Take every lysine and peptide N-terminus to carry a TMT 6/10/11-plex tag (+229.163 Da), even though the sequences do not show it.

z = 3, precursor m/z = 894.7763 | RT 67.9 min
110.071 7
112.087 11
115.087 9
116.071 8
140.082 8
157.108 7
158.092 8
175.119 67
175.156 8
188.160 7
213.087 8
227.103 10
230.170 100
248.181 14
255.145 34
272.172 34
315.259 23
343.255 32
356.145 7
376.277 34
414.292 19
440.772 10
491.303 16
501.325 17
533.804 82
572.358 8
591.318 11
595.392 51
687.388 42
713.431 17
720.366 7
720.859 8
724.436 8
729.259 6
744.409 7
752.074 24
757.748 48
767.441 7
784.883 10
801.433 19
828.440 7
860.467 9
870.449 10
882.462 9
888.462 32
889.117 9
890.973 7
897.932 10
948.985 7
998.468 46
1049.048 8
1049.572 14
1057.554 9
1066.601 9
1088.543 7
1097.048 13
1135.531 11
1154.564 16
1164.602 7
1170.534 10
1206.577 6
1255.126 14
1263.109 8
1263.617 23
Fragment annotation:
175.119 y1 +R
272.172 y2 +P
595.392 y5 +PLL
724.436 y6 +E
440.772 y7^2 +R
1066.601 y9 +GE
533.804 y9^2
591.318 y10^2 +D
720.366 y12^2 +EE
784.883 y13^2 +E
897.932 y15^2 +PE
998.468 y18^2 +GGS
1170.534 y22^2
343.255 b1 +L
414.292 b2 +A
501.325 b3 +S
572.358 b4 +A
687.388 b5 +D
744.409 b6 +G
801.433 b7 +G
888.462 b8 +S
157.108 y1-H2O
158.092 y1-NH3
255.145 y2-NH3
1049.572 y9-NH3
1164.602 y10-NH3
870.449 b8-H2O
315.259 a1
860.467 a8
227.103 int(PE)
356.145 int(PEE)
729.259 int(PEEEED)
112.087 R-NH3 immonium
230.170 cleaved tag
Rank 1: LASADGGSPEEEEDGEREPLLPR
Estimated confidence: almost certain, 99%
Competing matches: none
Modifications: only the fixed ones; Share of listed intensity explained: 67%; Bond coverage: 17 of 22; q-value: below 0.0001; Neutral mass: 2681.307 Da; Residues the ladder does not order: P9-E10, G15-E16, P19-L21

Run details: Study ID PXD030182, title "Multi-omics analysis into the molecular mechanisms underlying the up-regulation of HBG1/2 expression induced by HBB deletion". The sample is from Homo sapiens. Sample conditions: strain: HUDEP2; material: cells; mixed conditions: wild type and HBB knockout. Protease: trypsin. Setup: LTQ Orbitrap, HCD.